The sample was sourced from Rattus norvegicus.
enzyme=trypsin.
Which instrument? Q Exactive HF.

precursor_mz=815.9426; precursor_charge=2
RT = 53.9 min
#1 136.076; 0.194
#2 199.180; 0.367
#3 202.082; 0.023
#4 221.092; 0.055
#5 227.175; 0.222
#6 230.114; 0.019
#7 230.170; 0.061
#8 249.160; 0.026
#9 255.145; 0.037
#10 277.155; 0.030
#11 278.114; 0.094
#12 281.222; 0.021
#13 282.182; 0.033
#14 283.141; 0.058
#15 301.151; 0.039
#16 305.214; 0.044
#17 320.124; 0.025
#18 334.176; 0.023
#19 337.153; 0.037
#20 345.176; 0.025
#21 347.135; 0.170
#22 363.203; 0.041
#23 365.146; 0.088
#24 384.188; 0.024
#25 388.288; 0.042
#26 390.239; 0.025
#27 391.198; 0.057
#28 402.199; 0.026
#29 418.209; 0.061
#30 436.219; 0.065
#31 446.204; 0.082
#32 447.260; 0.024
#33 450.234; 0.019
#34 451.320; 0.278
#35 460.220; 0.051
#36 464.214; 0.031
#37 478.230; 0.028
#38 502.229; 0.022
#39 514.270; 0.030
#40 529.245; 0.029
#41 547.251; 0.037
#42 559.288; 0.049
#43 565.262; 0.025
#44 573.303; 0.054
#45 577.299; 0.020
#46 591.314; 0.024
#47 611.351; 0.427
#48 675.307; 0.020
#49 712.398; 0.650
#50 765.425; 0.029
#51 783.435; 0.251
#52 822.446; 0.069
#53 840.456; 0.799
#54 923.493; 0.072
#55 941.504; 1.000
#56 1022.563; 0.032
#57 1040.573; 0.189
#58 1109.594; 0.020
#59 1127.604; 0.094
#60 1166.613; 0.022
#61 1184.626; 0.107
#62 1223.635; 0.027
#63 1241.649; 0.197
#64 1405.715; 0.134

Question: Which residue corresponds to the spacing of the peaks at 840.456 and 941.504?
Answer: The peaks are 101.048 apart, matching threonine (T) with residue mass 101.048.

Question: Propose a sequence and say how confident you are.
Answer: IIYGGSVTGATC(cam)K(tmtpro)
Probability correct: 0.99
Other possibilities: none

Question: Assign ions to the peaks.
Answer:
451.320,y1+
611.351,y2+
712.398,y3+
783.435,y4+
840.456,y5+
941.504,y6+
1040.573,y7+
1127.604,y8+
1184.626,y9+
1241.649,y10+
227.175,b2+
390.239,b3+
447.260,b4+
591.314,b6+
765.425,y4-H2O+
822.446,y5-H2O+
923.493,y6-H2O+
1022.563,y7-H2O+
1109.594,y8-H2O+
1166.613,y9-H2O+
1223.635,y10-H2O+
573.303,b6-H2O+
199.180,a2+
202.082,internal-GGS
221.092,internal-YG
230.114,internal-TGA
249.160,internal-IY-CO
277.155,internal-IY
278.114,internal-YGG
301.151,internal-GGSV
334.176,internal-IYG
345.176,internal-GSVT
365.146,internal-YGGS
391.198,internal-IYGG
136.076,imm Y
305.214,cleaved tag

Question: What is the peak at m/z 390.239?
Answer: mz=390.239; ion=b3+; description=the first 3 residues (IIY), charge 1+

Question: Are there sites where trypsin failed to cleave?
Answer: The peptide contains none.

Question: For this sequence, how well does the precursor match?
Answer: theoretical_mz=815.9433; error=-0.9 ppm.